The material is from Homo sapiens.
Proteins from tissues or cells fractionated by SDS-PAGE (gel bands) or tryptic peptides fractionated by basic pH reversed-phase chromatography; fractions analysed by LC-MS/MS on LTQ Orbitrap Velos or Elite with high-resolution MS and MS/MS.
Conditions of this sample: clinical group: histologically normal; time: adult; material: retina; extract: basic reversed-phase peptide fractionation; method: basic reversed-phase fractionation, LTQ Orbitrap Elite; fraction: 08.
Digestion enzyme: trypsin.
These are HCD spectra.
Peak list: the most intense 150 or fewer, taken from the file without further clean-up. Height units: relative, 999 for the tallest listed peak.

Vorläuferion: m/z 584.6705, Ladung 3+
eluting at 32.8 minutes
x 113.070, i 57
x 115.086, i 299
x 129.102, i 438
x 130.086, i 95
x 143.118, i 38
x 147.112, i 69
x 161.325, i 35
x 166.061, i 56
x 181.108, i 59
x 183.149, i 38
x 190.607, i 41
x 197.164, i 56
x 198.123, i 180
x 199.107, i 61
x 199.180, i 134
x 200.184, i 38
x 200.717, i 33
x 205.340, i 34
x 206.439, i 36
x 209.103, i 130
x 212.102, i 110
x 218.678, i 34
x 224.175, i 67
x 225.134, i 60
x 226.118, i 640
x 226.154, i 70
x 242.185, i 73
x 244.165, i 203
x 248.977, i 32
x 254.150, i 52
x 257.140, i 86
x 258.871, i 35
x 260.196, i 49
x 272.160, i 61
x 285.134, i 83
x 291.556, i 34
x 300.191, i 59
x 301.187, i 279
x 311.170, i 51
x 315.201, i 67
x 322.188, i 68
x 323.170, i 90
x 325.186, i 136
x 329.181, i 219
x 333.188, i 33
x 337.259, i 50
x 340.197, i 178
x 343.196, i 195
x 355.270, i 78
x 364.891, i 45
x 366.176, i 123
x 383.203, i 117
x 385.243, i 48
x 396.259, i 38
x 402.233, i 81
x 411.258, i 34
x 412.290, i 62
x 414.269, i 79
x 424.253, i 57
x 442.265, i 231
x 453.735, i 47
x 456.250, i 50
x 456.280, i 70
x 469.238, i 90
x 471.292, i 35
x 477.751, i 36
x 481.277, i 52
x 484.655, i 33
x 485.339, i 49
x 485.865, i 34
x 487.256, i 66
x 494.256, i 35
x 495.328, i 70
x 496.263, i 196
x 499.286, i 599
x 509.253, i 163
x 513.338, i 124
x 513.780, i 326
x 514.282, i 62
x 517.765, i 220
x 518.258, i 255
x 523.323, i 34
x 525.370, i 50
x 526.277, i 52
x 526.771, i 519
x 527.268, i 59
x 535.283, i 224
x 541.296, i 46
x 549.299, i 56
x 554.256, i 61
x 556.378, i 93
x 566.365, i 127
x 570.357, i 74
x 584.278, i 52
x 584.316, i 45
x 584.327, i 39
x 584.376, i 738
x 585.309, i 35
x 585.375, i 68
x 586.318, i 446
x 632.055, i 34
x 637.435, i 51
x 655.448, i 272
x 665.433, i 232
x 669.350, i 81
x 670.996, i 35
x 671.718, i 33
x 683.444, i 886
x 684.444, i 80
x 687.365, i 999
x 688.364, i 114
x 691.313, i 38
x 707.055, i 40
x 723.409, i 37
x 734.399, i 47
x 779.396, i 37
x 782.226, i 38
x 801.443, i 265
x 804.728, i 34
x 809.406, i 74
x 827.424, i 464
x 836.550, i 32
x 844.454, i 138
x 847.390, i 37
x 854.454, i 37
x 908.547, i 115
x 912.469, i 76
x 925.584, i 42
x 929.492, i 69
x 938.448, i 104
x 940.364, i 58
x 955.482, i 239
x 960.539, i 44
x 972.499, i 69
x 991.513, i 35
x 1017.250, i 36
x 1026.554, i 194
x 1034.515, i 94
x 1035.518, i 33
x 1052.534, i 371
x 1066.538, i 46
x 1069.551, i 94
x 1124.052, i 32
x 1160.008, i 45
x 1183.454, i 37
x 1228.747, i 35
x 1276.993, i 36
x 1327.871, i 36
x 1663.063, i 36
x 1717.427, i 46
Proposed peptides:
1) KLIGTAVPQR(cit)TSPTGPK (prob. 0.99)
Formula: C77H134N22O24
Theoretical neutral mass: 1750.9941 Da
Error: -2.5 ppm
Bond coverage: 14 of 16
Protein match: Microtubule-associated protein RP/EB family member 3 (MAPRE3, Q9UPY8)
Protein positions: 151-167
Precursor neutral mass: 1750.990 Da
Residues the ladder does not order: K1-L2, A6-V7
Ion assignments: y1 at 147.112, y2 at 244.165, y3 at 301.187, y4 at 402.233, y5 at 499.286, y6 at 586.318, y7 at 687.365, y8 at 844.454, y9 at 972.499, y10 at 1069.551, y10^2 at 535.283, b2 at 242.185, b3 at 355.270, b4 at 412.290, b5 at 513.338, b7 at 683.444, b9 at 908.547, y1-H2O at 129.102, y1-NH3 at 130.086, y2-H2O at 226.154, y5-H2O at 481.277, y7-H2O at 669.350, y8-NH3 at 827.424, y9-NH3 at 955.482, y9-H2O^2 at 477.751, y10-NH3 at 1052.534, y10-H2O^2 at 526.277, y10-NH3^2 at 526.771, b2-H2O at 224.175, b3-H2O at 337.259, b5-H2O at 495.328, b6-H2O at 566.365, b7-H2O at 665.433, a7 at 655.448, int. PQ-CO at 198.123, int. PT at 199.107, int. PQ at 226.118, int. IGT-H2O at 254.150, int. IGT at 272.160, int. VPQ at 325.186, int. GTAV at 329.181, int. IGTA at 343.196, int. PQR(cit) at 383.203, int. LIGT at 385.243, y10-NH3^2 isotope at 527.268, b7 isotope at 684.444, y7 isotope at 688.364